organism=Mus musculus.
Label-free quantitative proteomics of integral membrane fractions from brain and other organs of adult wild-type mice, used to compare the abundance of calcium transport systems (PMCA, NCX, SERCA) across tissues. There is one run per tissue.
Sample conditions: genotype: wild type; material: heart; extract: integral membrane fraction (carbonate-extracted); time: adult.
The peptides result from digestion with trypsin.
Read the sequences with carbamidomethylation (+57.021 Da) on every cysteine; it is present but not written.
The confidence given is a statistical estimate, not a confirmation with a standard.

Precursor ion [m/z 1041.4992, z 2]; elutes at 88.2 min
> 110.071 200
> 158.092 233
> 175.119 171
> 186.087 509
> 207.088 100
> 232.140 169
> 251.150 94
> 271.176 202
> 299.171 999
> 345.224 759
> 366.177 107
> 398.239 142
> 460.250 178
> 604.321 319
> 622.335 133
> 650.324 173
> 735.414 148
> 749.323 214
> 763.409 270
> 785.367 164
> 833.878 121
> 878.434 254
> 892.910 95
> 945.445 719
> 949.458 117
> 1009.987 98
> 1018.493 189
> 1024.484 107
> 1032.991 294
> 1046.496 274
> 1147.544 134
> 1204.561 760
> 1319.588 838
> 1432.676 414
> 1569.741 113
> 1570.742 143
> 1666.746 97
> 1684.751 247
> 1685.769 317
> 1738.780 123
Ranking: {"NALVS[Formyl]HLDGTTPVCEDIGR": "90%"}
Modified residues: formylation on S5
Formula: C86H140N26O32S
Error: -0.4 ppm
Bonds covered: 15 of 18
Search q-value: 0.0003
Taxon: Mus musculus
Neutral mass: 2080.984 Da
Order not shown by the fragments: N1-A2, P12-V13, C14-E15
Peak annotations: 299.171 = b3; 1319.588 = y12; 1204.561 = y11; 345.224 = y3; 945.445 = y8; 186.087 = b2; 1432.676 = y13; 1032.991 = p-17^2+; 1046.496 = y9; 763.409 = b7; 878.434 = b8; 1684.751 = y15; 158.092 = a2; 749.323 = y6; 271.176 = a3; 110.071 = H immonium; 1018.493 = b10-18; 460.250 = y4; 650.324 = b6; 175.119 = y1; 232.140 = y2; 785.367 = y14^2+; 735.414 = a7; 1570.742 = y14 iso1; 398.239 = b4; 1147.544 = y10; 833.878 = y15-18^2+; 1569.741 = y14; 366.177 = int. S[Formyl]HL; 1666.746 = y15-18; 251.150 = int. HL